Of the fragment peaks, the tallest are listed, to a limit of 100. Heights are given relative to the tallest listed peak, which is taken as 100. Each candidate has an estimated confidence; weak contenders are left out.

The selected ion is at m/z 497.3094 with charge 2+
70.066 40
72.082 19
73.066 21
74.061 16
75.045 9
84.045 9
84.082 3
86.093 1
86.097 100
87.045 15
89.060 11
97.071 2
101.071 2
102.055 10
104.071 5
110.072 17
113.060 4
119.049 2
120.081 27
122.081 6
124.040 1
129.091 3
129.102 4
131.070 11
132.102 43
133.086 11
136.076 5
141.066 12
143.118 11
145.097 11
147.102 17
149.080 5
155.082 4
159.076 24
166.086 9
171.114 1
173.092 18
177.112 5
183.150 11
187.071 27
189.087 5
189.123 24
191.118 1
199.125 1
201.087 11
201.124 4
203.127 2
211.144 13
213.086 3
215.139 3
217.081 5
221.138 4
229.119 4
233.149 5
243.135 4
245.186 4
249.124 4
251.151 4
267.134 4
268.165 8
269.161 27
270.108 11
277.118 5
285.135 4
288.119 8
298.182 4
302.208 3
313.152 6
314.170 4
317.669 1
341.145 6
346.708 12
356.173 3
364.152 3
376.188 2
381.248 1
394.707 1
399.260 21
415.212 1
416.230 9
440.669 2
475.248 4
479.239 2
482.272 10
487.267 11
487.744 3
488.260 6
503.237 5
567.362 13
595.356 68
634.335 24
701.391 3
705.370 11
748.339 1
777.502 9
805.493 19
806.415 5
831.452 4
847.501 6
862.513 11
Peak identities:
132.102	y1 +L
189.123	y2 +G
302.208	y3 +L
399.260	y4 +P
482.272	b4
595.356	b5 +L
298.182	b5^2
346.708	b6^2 +P
805.493	b7 +L
862.513	b8 +G
171.114	y2-18
381.248	y4-18
567.362	a5
777.502	a7
268.165	PLG internal
70.066	P immonium
72.082	V immonium
84.045	E-18 immonium
86.097	L/I immonium
102.055	E immonium
Match: REPVLPLGL (confident)
Modified residues: none
Chemical formula: C46H80N12O12
Theoretical neutral mass: 992.6019 Da
Precursor mass error: +2.4 ppm
Share of listed intensity explained: 42%
Cleavages seen: 5 of 8
Species: Homo sapiens
Observed mass: 992.604 Da
Probable co-eluting peptide: GETAFAFHL/2 at m/z 496.75, with b2 187.071, y2 269.161, b3 288.119, y3 416.230, y4 487.267, y5 634.335, y6 705.370, y7 806.415

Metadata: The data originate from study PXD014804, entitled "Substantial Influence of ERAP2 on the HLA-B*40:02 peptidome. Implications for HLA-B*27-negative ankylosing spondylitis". The sample was prepared from Homo sapiens. The study asks how the aminopeptidase ERAP2 shapes the peptide repertoire presented by HLA-B*40:02, an MHC class I allele linked to ankylosing spondylitis. HLA-B*40:02-bound peptides from wild-type and CRISPR ERAP2-knockout C1R-B*40:02 transfectant cells were compared by label-free quantitative LC-MS/MS, with three independent preparations per cell line. Experimental condition: strain: HMy2.C1R transfected with HLA-B*40:02; material: B lymphoblastoid cells; extract: HLA class I-bound peptides (W6/32 immunoaffinity, acid elution). A protease was not used on the sample before the peptides were measured. MS/MS on Q Exactive, fragmentation by HCD.